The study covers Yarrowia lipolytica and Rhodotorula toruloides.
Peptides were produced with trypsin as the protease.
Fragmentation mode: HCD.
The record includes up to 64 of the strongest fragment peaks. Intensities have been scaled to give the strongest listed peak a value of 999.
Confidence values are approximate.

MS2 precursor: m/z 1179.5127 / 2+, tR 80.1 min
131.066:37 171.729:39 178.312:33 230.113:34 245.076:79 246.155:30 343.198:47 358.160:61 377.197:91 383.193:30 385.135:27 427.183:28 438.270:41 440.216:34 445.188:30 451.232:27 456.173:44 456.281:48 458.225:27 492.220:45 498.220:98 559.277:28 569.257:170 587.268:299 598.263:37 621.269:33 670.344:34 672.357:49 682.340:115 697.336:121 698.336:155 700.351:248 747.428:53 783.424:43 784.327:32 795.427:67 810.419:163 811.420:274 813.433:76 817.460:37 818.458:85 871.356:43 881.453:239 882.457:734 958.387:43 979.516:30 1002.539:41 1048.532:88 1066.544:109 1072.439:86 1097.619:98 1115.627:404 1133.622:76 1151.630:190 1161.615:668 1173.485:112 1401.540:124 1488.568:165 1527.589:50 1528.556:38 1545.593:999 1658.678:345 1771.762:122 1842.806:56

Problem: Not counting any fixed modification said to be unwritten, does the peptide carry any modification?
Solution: Yes, it has N-ethylmaleimide on C11.

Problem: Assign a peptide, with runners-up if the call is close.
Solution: DELSAALIGSC(nem)TNSSYEDMAR (0.99)

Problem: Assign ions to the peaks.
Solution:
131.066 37 ?
171.729 39 ?
178.312 33 ?
230.113 34 internal SAA
245.076 79 b2
246.155 30 y2
343.198 47 internal LSAA
358.160 61 b3
377.197 91 y3
383.193 30 ?
385.135 27 ?
427.183 28 b4-H2O
438.270 41 ?
440.216 34 ?
445.188 30 b4
451.232 27 ?
456.173 44 ?
456.281 48 ?
458.225 27 ?
492.220 45 y4
498.220 98 b5-H2O
559.277 28 ?
569.257 170 b6-H2O
587.268 299 b6
598.263 37 ?
621.269 33 y5
670.344 34 ?
672.357 49 a7
682.340 115 b7-H2O
697.336 121 ?
698.336 155 ?
700.351 248 b7
747.428 53 ?
783.424 43 ?
784.327 32 y6
795.427 67 b8-H2O
810.419 163 ?
811.420 274 ?
813.433 76 b8
817.460 37 ?
818.458 85 ?
871.356 43 y7
881.453 239 ?
882.457 734 ?
958.387 43 y8
979.516 30 ?
1002.539 41 ?
1048.532 88 ?
1066.544 109 ?
1072.439 86 y9
1097.619 98 ?
1115.627 404 ?
1133.622 76 ?
1151.630 190 ?
1161.615 668 ?
1173.485 112 y10
1401.540 124 y11
1488.568 165 y12
1527.589 50 y13-H2O
1528.556 38 y13-NH3
1545.593 999 y13
1658.678 345 y14
1771.762 122 y15
1842.806 56 y16

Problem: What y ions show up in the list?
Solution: y2, y3, y4, y5, y6, y7, y8, y9, y10, y11, y12, y13, y14, y15 and y16.